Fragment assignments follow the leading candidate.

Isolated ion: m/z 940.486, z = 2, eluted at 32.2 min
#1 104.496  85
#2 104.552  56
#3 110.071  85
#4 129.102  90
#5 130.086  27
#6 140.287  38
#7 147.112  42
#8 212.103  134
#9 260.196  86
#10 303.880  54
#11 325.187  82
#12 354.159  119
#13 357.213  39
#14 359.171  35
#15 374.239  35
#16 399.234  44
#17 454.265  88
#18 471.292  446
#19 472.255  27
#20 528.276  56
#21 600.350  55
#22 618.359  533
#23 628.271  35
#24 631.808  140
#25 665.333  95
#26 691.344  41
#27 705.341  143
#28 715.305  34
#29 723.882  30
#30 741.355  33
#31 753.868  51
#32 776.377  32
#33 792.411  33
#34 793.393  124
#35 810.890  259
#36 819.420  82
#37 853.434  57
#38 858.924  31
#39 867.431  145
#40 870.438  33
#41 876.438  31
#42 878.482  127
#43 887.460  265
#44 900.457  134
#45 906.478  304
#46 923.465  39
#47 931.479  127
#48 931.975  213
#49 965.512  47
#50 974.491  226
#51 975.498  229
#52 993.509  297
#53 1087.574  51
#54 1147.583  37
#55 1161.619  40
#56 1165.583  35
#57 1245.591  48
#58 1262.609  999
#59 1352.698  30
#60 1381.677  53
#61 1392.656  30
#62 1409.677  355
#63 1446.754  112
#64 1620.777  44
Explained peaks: b11+ (1262.609), y5+ (618.359), y4+ (471.292), b12+ (1409.677), b7+ (906.478), b8+ (993.509), y8+ (887.460), b14++ (810.890), b8-H2O+ (975.498), y9+ (974.491), prec-NH3++ (931.975), b15++ (867.431), b12++ (705.341), b11++ (631.808), int(PN) (212.103), a7+ (878.482), prec-H2O++ (931.479), b6+ (793.393), b5+ (665.333), y1-H2O+ (129.102), y4-NH3+ (454.265), y2+ (260.196), imm H (110.071), int(PNL) (325.187), y14++ (819.420), b4+ (528.276), a12+ (1381.677), y10+ (1087.574), b13++ (753.868), b11-NH3+ (1245.591), a8+ (965.512), b14+ (1620.777), b3+ (399.234), y1+ (147.112), y3-NH3+ (357.213), b10+ (1147.583), int(PGDFPN) (628.271), y3+ (374.239), int(FPN) (359.171), y8-NH3+ (870.438), b15-NH3++ (858.924), b12-NH3+ (1392.656), y12+ (1352.698), int(FPNL) (472.255), y1-NH3+ (130.086)
Assignment: IEREHQISPGDFPNLK (very strong, 99%)
PTMs: none
Monoisotopic mass: 1878.9588 Da
Cleavages seen: 13 of 15
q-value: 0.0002
Species: Homo sapiens
Measured neutral mass: 1878.957 Da
Order not shown by the fragments: I1-E2, P9-G10

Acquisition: Species of origin: Homo sapiens. Recorded for this sample: material: right atrium biopsy; clinical group: mitral valve regurgitation; fraction: 11. Enzyme: trypsin. Instrument: Q Exactive; fragmentation: HCD.